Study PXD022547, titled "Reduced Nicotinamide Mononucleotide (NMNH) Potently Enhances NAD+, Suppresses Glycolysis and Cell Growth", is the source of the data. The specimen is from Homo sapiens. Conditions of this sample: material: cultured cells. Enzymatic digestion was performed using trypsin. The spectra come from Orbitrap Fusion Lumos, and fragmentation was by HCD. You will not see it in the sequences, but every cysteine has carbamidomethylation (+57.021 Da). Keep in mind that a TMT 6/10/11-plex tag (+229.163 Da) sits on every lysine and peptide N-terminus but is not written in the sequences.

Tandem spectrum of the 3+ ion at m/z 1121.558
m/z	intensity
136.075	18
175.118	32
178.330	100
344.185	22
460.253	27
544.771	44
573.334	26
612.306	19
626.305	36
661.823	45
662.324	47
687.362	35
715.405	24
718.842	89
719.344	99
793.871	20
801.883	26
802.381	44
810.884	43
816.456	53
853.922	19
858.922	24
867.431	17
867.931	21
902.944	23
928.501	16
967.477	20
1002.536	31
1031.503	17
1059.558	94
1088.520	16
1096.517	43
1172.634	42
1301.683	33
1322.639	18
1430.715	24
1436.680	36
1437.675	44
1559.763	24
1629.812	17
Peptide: REGDVAACYANPSLAQEELGWTAALGLDR, confident
Formula: C142[13C]4H229N40[15N]O48S
Matched intensity: 83%
Protein match: UDP-glucose 4-epimerase (GALE, Q14376)
Protein's organism: Homo sapiens
Measured neutral mass: 3361.652 Da
Peak identities: 136.075: Y immonium, 175.118: y1, 344.185: b4(2+), 460.253: y4, 544.771: b8(2+), 573.334: y5, 626.305: b9(2+), 661.823: b10(2+), 662.324: b10(2+) M+1, 687.362: b4, 715.405: y7, 718.842: b11(2+), 719.344: b11(2+) M+1, 801.883: b13-18(2+), 802.381: b13-17(2+), 810.884: b13(2+), 816.456: y8, 858.922: b14-17(2+), 867.431: b14(2+), 867.931: b14(2+) M+1, 902.944: b15(2+), 928.501: b7, 1002.536: y9, 1031.503: b17(2+), 1059.558: y10, 1088.520: b8, 1172.634: y11, 1301.683: y12, 1322.639: b10, 1430.715: y13, 1436.680: b11, 1437.675: b11 M+1, 1629.812: y15